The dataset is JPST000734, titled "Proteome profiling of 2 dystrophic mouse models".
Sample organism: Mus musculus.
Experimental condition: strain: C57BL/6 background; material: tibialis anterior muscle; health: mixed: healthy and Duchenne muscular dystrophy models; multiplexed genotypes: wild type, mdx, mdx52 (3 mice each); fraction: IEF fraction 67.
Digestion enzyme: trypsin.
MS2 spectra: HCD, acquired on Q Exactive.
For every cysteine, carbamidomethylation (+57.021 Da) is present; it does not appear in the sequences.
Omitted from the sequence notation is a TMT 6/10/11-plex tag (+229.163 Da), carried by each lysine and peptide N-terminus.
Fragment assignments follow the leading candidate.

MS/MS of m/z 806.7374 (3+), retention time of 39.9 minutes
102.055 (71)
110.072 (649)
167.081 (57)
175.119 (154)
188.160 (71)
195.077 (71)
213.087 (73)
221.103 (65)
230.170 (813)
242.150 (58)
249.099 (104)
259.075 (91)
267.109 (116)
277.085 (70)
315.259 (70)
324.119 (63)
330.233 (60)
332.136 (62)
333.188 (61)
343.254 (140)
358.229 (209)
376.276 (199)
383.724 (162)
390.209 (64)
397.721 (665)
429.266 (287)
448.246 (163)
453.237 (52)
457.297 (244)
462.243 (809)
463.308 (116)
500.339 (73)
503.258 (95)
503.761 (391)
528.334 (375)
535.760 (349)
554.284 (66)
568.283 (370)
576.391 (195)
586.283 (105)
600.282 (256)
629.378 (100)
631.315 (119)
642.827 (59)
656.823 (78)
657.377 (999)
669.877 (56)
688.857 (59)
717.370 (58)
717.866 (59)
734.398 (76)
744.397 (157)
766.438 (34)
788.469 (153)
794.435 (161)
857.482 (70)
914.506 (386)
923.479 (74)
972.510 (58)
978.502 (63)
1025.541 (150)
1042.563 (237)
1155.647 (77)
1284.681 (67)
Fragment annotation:
* 175.119 = y1+
* 333.188 = y3+
* 978.502 = y9+
* 358.229 = b1+
* 429.266 = b2+
* 528.334 = b3+
* 657.377 = b4+
* 794.435 = b5+
* 397.721 = b5++
* 923.479 = b6+
* 462.243 = b6++
* 535.760 = b7++
* 600.282 = b8++
* 656.823 = b9++
* 503.258 = y5-CH4SO+
* 631.315 = y6-CH4SO+
* 744.397 = y7-CH4SO+
* 857.482 = y8-CH4SO+
* 914.506 = y9-CH4SO+
* 1042.563 = y10-CH4SO+
* 1155.647 = y11-CH4SO+
* 1284.681 = y12-CH4SO+
* 453.237 = b6-H2O++
* 330.233 = a1+
* 500.339 = a3+
* 629.378 = a4+
* 766.438 = a5+
* 242.150 = internal IQ
* 249.099 = internal EH-H2O
* 259.075 = internal EM[Oxidation]-H2O
* 267.109 = internal EH
* 277.085 = internal EM[Oxidation]
* 102.055 = E immonium
* 110.072 = H immonium
* 230.170 = intact tag
Match: QAVEHEM[Oxidation]EIQGLLQSM[Oxidation]GTR
How sure: 99%
Modified residues: oxidation on M7 and oxidation on M16 | Formula: C97[13C]4H169N28[15N]O35S2 | Monoisotopic mass: 2417.1882 Da | Mass error: +0.9 ppm | Matched intensity: 70% | Backbone bonds with an ion: 12 of 18 | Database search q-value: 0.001 | Species: Mus musculus | Neutral mass: 2417.190 Da | Order taken from the database: G11-M16, G17-T18